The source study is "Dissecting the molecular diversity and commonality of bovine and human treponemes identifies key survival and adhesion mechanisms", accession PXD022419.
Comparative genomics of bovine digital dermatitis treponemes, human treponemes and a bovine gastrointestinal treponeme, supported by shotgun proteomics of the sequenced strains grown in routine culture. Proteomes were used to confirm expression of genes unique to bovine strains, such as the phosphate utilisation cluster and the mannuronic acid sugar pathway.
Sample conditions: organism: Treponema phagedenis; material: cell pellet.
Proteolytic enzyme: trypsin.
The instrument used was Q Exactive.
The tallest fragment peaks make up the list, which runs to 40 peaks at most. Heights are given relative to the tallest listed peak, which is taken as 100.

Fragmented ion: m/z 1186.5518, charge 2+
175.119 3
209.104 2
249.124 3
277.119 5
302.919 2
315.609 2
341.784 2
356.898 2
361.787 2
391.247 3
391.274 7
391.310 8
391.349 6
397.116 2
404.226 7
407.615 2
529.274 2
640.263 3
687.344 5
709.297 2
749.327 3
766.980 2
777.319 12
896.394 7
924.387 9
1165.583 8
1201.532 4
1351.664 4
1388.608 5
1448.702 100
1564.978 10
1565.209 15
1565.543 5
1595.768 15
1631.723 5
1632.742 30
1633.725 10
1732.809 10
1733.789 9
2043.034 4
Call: EYFEAHFPADFISEGLDQTR
Confidence in the match: highly likely, 90%
Molecular formula: C108H150N26O35 | Mass error: +5.6 ppm | Matched intensity: 53% | Bond coverage: 6 of 19 | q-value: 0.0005 | Stretches of unproven order: E1-A5, P8-D10, F11-D17, Q18-T19
Assigned peaks: y1 (175.119), y3 (404.226), y10 (1165.583), y13 (1448.702), y14 (1595.768), b5 (640.263), b6 (777.319), b7 (924.387), a6 (749.327), a7 (896.394), int AH (209.104), int FE-CO (249.124), int FE (277.119)